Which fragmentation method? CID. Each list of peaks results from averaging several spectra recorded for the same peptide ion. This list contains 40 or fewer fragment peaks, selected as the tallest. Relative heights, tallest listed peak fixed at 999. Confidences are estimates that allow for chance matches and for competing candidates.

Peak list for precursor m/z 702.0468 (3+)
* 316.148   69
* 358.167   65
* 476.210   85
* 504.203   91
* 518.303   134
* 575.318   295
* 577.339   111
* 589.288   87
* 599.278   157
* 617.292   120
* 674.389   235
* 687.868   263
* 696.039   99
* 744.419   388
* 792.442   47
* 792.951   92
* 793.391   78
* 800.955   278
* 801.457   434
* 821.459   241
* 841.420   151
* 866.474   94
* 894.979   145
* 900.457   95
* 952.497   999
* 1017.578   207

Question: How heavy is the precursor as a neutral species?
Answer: The m/z less the proton mass (1.00728), all multiplied by 3, is 2103.119 Da.

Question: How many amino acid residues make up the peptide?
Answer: 19 residues long.

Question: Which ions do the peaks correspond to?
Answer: 316.148 = b3, 358.167 = internal NDK, 476.210 = a5, 504.203 = b5, 518.303 = y4, 575.318 = y5, 589.288 = a6, 599.278 = b6-H2O, 617.292 = b6, 674.389 = y6, 687.868 = y12++, 696.039 = p-H2O+++, 744.419 = y13++, 792.442 = y14-NH3++, 800.955 = y14++, 801.457 = y14++ iso1, 821.459 = y7, 866.474 = y15++, 894.979 = y16++, 952.497 = y17++, 1017.578 = y9

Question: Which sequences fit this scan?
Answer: SLN(deam)GMLINDKPVFVGPFVR
P(correct): 99%

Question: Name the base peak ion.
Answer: Ion y17++ is the peak at m/z 952.497: the last 17 residues (NGMLINDKPVFVGPFVR), charge 2+.

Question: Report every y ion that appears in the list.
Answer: y4, y5, y6, y7, y9, y12, y13, y14, y15, y16 and y17.

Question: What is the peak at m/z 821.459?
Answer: m/z 821.459 is labelled y7, which refers to the last 7 residues (FVGPFVR), charge 1+.